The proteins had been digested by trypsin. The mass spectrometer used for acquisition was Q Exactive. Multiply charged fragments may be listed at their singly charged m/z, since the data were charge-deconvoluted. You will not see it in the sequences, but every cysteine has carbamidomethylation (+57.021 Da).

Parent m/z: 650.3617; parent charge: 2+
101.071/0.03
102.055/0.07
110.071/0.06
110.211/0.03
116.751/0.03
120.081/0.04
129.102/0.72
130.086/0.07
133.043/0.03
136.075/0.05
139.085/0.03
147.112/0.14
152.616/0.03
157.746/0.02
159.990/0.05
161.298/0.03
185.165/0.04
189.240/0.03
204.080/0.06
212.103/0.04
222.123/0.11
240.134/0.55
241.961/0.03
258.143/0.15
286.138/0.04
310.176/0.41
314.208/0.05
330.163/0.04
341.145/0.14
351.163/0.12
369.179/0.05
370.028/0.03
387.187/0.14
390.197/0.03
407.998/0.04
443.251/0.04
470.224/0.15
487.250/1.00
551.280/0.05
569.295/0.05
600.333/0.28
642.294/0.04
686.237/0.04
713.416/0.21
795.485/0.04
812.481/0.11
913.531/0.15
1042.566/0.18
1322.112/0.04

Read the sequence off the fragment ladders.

Converting the precursor at m/z 650.3617 (2+) to neutral mass gives 1298.709 Da.

y series, C-terminal end first, starting from the mass of water plus a proton (19.018):
y1 147.112: +128.094 = K
y3 390.197: +243.085 = a gap (could be D + Q, or E + N, or G + W, in either order)
y4 487.250: +97.053 = P
y5 600.333: +113.083 = L/I
y6 713.416: +113.083 = L/I
y7 812.481: +99.065 = V
y8 913.531: +101.050 = T
y9 1042.566: +129.035 = E
Subtracting the last y ion from MH+: 257.15 = a gap (could be E + K, or R + T, in either order)

From a start of one proton (1.007), the b ions read from the N-terminal end:
b2 258.143: +257.136 = a gap (could be A + W, or E + K, or R + T, in either order)
b3 387.187: +129.044 = E

So far the sequence reads {257.136}ETVLLP{243.085}K, with masses in place of the unread parts. I and L are not distinguished.

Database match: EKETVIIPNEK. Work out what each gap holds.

EK accounts for the 257.136 gap (calc. 257.138).
NE accounts for the 243.085 gap (calc. 243.086).
The whole peptide comes to 1298.708 Da, against 1298.709 measured.

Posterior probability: 0.99
Fragment ions:
102.055  a1
129.102  y1-H2O
130.086  y1-NH3
147.112  y1
212.103  internal-PN
240.134  b2-H2O
258.143  b2
314.208  internal-TVI
330.163  internal-ETV
341.145  internal-PNE
369.179  b3-H2O
387.187  b3
390.197  y3
443.251  internal-ETVI
470.224  b4-H2O
487.250  y4
569.295  b5-H2O
600.333  y5
713.416  y6
812.481  y7
913.531  y8
1042.566  y9